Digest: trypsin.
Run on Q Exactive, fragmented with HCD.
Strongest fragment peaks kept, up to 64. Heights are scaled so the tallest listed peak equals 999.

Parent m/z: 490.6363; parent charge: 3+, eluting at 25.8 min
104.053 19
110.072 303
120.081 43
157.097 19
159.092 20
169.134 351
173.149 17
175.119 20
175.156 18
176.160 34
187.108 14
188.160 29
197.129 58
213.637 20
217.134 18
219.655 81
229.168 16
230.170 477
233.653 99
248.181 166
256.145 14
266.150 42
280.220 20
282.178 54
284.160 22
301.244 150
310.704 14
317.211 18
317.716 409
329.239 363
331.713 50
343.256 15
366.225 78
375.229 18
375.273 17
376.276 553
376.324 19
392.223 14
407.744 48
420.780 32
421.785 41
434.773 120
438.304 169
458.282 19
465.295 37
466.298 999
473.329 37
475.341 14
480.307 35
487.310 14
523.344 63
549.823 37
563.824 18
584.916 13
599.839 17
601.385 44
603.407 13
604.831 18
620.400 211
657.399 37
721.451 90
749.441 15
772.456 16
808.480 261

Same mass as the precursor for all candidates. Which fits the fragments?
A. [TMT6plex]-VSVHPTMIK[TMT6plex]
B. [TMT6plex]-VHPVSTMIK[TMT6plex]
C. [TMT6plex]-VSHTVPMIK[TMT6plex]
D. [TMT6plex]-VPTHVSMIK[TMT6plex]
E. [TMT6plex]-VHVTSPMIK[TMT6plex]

[TMT6plex]-VHPVSTMIK[TMT6plex], listed as B. b and y ions with a match: 7 for A, 11 for B, 4 for C, 4 for D and 6 for E.

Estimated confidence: almost certain, 99%
Fragment assignments: 466.298 b2, 376.276 y1, 230.170 intact tag, 329.239 b1, 169.134 int(PV-CO), 110.072 Imm-H, 808.480 y5, 620.400 y3, 438.304 a2, 301.244 a1, 233.653 b2²⁺, 721.451 y4, 366.225 b5-H2O²⁺, 197.129 int(PV), 282.178 b3²⁺, 331.713 b4²⁺, 266.150 int(PVS-H2O), 284.160 int(PVS), 104.053 Imm-M, 375.229 b5²⁺, 310.704 y3²⁺, 187.108 int(VS)